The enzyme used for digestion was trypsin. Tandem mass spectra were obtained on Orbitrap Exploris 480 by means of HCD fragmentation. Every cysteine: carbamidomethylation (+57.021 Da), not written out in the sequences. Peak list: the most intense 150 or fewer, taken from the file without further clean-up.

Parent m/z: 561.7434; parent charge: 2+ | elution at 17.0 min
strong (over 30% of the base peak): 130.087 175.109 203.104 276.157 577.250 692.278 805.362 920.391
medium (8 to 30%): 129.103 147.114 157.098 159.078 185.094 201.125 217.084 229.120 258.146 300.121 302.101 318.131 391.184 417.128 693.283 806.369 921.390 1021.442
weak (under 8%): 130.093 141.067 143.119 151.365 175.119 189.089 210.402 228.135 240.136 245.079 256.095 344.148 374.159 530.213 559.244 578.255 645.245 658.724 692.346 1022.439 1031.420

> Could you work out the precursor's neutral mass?
The neutral mass is 1121.472 Da, from (m/z − 1.00728) × 2.

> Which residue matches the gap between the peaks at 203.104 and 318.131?
Between the peaks lies a gap of 115.027, matching aspartate (D), for which the residue mass is 115.027.

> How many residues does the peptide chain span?
Peptide length = 10 residues.

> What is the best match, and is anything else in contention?
TTDLDGEDEK [0.99]

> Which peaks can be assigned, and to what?
m/z 147.114: y(1)
m/z 276.157: y(2)
m/z 391.184: y(3)
m/z 577.250: y(5)
m/z 692.278: y(6)
m/z 805.362: y(7)
m/z 920.391: y(8)
m/z 1021.442: y(9)
m/z 203.104: b(2)
m/z 318.131: b(3)
m/z 129.103: y(1)-H2O
m/z 130.087: y(1)-NH3
m/z 258.146: y(2)-H2O
m/z 374.159: y(3)-NH3
m/z 559.244: y(5)-H2O
m/z 185.094: b(2)-H2O
m/z 300.121: b(3)-H2O
m/z 175.109: a(2)
m/z 189.089: internal TD-CO
m/z 201.125: internal DL-CO
m/z 217.084: internal TD
m/z 229.120: internal DL
m/z 245.079: internal ED
m/z 302.101: internal DGE
m/z 344.148: internal DLD
m/z 417.128: internal DGED
m/z 578.255: y(5) M+1
m/z 693.283: y(6) M+1
m/z 806.369: y(7) M+1
m/z 921.390: y(8) M+1
m/z 1022.439: y(9) M+1

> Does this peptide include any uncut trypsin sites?
None.

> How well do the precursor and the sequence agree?
The theoretical m/z is 561.7435, which gives an error of -0.2 ppm.